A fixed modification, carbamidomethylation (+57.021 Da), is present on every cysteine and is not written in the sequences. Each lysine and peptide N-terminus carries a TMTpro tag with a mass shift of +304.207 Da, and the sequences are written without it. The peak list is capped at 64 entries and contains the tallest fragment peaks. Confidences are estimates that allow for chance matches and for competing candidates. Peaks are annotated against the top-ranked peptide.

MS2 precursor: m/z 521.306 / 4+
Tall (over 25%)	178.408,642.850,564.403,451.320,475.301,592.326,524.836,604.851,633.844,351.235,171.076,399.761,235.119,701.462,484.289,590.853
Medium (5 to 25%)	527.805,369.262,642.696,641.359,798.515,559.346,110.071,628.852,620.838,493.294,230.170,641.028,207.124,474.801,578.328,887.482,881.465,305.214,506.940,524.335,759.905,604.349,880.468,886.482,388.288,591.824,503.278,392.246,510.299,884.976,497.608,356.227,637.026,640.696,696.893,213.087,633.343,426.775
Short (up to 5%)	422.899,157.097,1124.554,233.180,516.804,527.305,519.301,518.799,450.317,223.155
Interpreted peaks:
- 451.32: y1+
- 564.40: y2+
- 701.46: y3+
- 351.24: y3++
- 798.52: y4+
- 399.76: y4++
- 369.26: b1++
- 426.78: b2++
- 484.29: b3++
- 527.81: b4++
- 592.33: b5++
- 642.85: b6++
- 759.91: b8++
- 506.94: b8+++
- 518.80: b4-H2O++
- 633.84: b6-H2O++
- 516.80: p-H2O++++
- 207.12: int(PH-CO)
- 235.12: int(PH)
- 110.07: imm(H)
- 305.21: intact tag
- 519.30: b4-H2O++ 13C
Candidate peptides:
- KDDSETPHLK (0.99)
Formula: C73[13C]21H155N17[15N]6O28 | Calculated monoisotopic mass: 2081.1939 Da | Cleavages seen: 9 of 9 | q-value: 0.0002 | Stretches of unproven order: none

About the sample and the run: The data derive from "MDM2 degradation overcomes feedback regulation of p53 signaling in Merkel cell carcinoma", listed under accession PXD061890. Source organism: Homo sapiens. Peptides were produced with trypsin as the protease. The peptide ions were fragmented by HCD; the mass spectrometer was Orbitrap Fusion Lumos.